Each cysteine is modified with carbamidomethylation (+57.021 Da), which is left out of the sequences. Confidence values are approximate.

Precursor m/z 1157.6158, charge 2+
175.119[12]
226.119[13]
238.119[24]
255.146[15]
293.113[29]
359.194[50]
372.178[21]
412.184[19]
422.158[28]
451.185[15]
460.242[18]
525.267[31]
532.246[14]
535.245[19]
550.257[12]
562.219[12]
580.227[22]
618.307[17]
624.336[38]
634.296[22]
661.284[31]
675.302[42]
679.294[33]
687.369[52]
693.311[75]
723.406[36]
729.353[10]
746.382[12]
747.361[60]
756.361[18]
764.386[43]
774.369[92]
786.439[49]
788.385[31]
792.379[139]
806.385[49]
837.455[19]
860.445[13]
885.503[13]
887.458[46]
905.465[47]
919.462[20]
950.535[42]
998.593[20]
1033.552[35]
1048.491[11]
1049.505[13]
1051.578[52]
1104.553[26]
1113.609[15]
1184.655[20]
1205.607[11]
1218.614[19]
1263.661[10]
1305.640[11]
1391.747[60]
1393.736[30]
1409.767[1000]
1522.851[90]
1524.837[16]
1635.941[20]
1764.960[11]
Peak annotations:
y(3) 359.194
y(4) 460.242
y(6) 687.369
y(7) 786.439
y(8) 885.503
y(9) 998.593
y(10) 1113.609
y(11) 1184.655
y(13) 1409.767
y(14) 1522.851
y(15) 1635.941
b(5) 550.257
b(6) 679.294
b(7) 792.379
b(8) 905.465
y(13)-H2O 1391.747
b(5)-H2O 532.246
b(6)-H2O 661.284
b(7)-H2O 774.369
b(8)-H2O 887.458
a(7) 764.386
internal PQ 226.119
internal YE 293.113
internal EEL 372.178
internal PQAD 412.184
internal YEE 422.158
internal GTYE 451.185
internal PQADL 525.267
internal YEEL 535.245
internal PQADLV 624.336
Sequence: VGTYEELIPQADLVVNLTPDK - confident
Modified residues: none
Theoretical neutral mass: 2313.2104 Da
Precursor mass error: +2.9 ppm
Intensity explained: 72%
Bonds covered: 12 of 20
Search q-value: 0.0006
Precursor neutral mass: 2313.217 Da

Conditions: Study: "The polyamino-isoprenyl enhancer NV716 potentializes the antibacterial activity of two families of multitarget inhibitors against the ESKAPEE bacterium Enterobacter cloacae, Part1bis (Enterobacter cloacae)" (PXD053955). Species of origin: Enterobacter cloacae. Conditions of this sample: strain: ATCC 23355; material: cell lysate; extract: streptavidin enrichment of click-labelled proteins. Digest: trypsin. Source instrument: Q Exactive Plus. Fragment m/z values are singly charged equivalents where a charge could be assigned, and as recorded otherwise.